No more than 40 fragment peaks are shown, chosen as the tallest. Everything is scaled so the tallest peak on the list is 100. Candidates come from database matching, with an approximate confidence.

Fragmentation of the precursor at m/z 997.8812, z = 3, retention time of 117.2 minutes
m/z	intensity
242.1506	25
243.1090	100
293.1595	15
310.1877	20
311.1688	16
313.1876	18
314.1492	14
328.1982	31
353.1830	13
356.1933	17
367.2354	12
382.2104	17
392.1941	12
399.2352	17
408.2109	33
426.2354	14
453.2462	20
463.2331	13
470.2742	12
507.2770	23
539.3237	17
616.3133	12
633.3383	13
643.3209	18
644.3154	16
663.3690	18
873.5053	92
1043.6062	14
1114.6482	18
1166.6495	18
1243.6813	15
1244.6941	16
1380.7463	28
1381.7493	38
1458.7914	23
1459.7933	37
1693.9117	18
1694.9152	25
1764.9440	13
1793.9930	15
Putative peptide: GQGIAAYPGSLALVEALHEAGIPLGVVSSSK
Posterior probability: 0.90
Precursor mass error: +4.7 ppm
Explained intensity: 66%
Bond coverage: 11 of 30
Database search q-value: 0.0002
Order not fixed by the main ion series: G1-G3, A5-V14, E15-L17, G21-I22, P23-L24, G25-V26, S28-K31
Ions assigned: y4+ 408.2109 | y5+ 507.2770 | y7+ 663.3690 | y9+ 873.5053 | y11+ 1043.6062 | y12+ 1114.6482 | y13+ 1243.6813 | y14+ 1380.7463 | y17+ 1693.9117 | b3+ 243.1090 | b4+ 356.1933 | y30-H2O++ 1458.7914 | b7-H2O+ 643.3209 | a4+ 328.1982 | int GIA 242.1506 | int GIAA 313.1876 | int PLGV 367.2354 | int PGSLA 426.2354 | y13+ isotope 1244.6941 | y14+ isotope 1381.7493 | y17+ isotope 1694.9152

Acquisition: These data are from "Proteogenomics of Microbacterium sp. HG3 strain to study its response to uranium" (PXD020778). Taxon: Microbacterium sp. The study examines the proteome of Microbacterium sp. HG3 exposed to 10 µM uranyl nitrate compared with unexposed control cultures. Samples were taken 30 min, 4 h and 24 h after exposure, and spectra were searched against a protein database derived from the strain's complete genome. Peptides were produced with trypsin as the protease. Which instrument? Q Exactive HF.